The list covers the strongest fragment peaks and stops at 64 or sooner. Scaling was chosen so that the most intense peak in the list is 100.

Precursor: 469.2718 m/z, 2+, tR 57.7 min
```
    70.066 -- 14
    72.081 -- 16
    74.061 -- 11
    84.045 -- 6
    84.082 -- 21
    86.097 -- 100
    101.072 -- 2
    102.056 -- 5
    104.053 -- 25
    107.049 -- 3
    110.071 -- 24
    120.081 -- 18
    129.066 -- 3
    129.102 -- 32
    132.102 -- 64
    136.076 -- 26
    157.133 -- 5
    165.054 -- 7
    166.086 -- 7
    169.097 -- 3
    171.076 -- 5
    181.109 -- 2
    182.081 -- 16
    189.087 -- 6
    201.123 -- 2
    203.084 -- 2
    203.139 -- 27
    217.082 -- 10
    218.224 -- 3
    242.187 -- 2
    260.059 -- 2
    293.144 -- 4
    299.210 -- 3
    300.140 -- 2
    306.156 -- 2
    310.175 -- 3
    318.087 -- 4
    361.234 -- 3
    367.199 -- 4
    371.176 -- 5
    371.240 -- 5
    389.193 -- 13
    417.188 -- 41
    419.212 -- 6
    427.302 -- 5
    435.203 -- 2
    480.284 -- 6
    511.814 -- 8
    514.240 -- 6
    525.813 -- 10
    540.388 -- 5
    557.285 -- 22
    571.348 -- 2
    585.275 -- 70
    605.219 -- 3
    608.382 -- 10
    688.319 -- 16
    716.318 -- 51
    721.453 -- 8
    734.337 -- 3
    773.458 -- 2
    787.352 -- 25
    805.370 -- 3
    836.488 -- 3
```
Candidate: TDIKLGKY (confidence 0.99)
PTMs: none; Mass error: +1.1 ppm; Share of listed intensity explained: 29%; Backbone bonds with an ion: 7 of 7; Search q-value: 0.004; Protein match: Bifunctional 3'-5' exonuclease/ATP-dependent helicase WRN (WRN, Q14191); Taxon: Homo sapiens; Stretches of unproven order: none
Annotation: 182.081 is y1, 310.175 is y2, 367.199 is y3, 480.284 is y4, 608.382 is y5, 721.453 is y6, 361.234 is y6++, 836.488 is y7, 217.082 is b2, 571.348 is b5, 293.144 is y2-NH3, 74.061 is a1, 189.087 is a2, 299.210 is int KLG, 427.302 is int KLGK, 84.082 is K-NH3 immonium, 86.097 is L/I immonium, 136.076 is Y immonium

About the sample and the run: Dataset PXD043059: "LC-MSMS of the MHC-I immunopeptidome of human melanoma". Sample organism: Homo sapiens. Sample preparation did not include digestion with a protease. The mass spectrometer was orbitrap.